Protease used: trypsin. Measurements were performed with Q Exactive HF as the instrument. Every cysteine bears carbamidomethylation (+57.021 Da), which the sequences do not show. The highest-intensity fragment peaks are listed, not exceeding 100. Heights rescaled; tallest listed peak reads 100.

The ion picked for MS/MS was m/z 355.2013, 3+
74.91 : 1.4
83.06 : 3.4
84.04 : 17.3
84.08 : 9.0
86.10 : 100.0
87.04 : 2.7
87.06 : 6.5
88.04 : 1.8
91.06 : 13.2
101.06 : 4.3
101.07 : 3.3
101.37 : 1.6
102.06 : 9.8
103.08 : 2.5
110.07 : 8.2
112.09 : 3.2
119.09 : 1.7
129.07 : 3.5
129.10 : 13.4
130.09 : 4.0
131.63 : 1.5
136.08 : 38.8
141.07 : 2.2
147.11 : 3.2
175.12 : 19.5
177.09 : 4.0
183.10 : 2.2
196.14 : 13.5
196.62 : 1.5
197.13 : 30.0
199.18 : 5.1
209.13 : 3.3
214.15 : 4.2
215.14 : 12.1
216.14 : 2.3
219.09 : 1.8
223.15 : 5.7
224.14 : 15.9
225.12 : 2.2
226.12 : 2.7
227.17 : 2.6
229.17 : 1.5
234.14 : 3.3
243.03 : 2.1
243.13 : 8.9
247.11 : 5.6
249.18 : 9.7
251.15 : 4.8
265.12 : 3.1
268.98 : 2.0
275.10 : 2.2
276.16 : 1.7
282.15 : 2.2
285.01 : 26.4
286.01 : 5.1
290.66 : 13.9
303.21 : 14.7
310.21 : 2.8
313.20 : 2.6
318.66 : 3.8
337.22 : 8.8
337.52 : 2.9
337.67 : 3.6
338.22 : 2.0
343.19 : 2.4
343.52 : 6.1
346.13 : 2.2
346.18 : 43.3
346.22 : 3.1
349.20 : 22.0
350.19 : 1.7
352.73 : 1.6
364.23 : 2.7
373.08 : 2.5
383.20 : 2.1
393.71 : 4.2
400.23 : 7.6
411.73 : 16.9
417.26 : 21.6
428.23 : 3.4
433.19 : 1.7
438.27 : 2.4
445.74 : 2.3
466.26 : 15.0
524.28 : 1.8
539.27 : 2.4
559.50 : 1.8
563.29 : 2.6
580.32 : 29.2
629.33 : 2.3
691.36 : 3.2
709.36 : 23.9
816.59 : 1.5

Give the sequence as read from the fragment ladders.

A neutral mass of 1062.582 Da follows from the precursor at m/z 355.2013 with charge 3+.

Reading from the C-terminal end, the y series starts at water plus a proton (19.018):
y1 175.12: +156.10 = R
y2 303.21: +128.09 = K
y3 417.26: +114.05 = N
y4 580.32: +163.06 = Y
y5 709.36: +129.04 = E
Spacing between the final y ion and MH+: 354.23 = a stretch of undetermined residues

Combined: {354.23}EYNKR. These steps give only the mass of each gap.

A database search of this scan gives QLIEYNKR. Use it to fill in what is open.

- QLI: calculated 354.227, observed 354.23
Total: 1062.582 Da calculated, 1062.582 Da from the precursor.

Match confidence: 99%
What each peak is: {"84.04": "imm(E-H2O)", "84.08": "imm(K-NH3)", "86.10": "imm(L/I)", "87.06": "imm(N)", "101.07": "a1", "102.06": "imm(E)", "112.09": "imm(R-NH3)", "136.08": "imm(Y)", "175.12": "y1", "199.18": "internal LI-CO", "209.13": "y3++", "214.15": "a2", "215.14": "internal IE-CO", "224.14": "b2-H2O", "225.12": "b2-NH3", "227.17": "internal LI", "243.13": "internal IE", "282.15": "y4-NH3++", "290.66": "y4++", "303.21": "y2", "337.22": "b3-H2O", "346.18": "y5-H2O++", "349.20": "parent-H2O+++", "400.23": "y3-NH3", "411.73": "y6++", "417.26": "y3", "466.26": "b4-H2O", "563.29": "y4-NH3", "580.32": "y4", "629.33": "b5-H2O", "691.36": "y5-H2O", "709.36": "y5"}